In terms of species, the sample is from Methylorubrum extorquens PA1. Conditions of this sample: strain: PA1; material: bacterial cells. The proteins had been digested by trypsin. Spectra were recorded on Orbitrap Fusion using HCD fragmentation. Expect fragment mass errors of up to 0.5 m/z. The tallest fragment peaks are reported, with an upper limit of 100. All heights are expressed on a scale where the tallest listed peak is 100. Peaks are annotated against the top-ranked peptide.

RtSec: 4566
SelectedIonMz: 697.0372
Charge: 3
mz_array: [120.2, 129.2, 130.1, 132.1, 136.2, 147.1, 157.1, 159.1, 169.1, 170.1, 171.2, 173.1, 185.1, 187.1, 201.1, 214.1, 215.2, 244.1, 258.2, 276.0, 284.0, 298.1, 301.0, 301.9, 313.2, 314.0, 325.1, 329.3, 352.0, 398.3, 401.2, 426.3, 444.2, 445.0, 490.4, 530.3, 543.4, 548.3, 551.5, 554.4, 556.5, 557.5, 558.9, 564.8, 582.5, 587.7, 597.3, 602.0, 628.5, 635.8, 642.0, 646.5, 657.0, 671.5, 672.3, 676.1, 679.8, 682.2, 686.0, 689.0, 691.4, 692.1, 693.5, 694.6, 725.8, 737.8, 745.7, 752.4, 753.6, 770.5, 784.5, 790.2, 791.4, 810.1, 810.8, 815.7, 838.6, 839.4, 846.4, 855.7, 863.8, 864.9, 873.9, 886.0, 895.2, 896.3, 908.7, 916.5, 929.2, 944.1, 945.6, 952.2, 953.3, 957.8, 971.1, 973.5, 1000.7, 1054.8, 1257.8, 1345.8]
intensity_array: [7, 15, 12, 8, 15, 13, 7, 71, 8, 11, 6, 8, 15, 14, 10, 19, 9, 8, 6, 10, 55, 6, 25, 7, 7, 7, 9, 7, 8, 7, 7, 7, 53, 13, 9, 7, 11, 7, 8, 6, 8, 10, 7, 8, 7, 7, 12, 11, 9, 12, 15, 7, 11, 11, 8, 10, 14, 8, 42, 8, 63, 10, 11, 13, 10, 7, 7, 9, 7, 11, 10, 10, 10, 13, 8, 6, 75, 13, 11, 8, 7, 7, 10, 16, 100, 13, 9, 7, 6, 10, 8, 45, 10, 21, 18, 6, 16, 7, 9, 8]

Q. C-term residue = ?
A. That is lysine (K).

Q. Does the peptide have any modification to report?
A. No reportable modification.

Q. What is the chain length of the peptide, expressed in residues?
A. 18 amino acid residues.

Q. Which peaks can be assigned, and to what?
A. 895.2 = y16++, 838.6 = y15++, 159.1 = imm W, 691.4 = prec-H2O+++, 284.0 = b2-NH3+, 444.2 = y4+, 952.2 = y17++, 686.0 = y12-H2O++, 301.0 = b2+, 1000.7 = y9+, 147.1 = y1+, 810.1 = y14++, 445.0 = y4+ 13C, 597.3 = y16+++, 543.4 = y5+, 671.5 = y6+, 784.5 = y7+, 276.0 = y2+, 752.4 = y13++, 564.8 = y10++, 426.3 = y4-H2O+, 120.2 = imm F, 329.3 = y3-H2O+, 258.2 = y2-H2O+

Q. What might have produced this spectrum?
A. WNLGDDFLKDTLKVPAEK
Probability: 0.99
Other candidates: none close

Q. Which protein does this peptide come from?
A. Vitamin B12-dependent ribonucleotide reductase (KEC54_06265, A0AAX3WK31), residues 783 to 800; it is shared, with other genes numbering 2.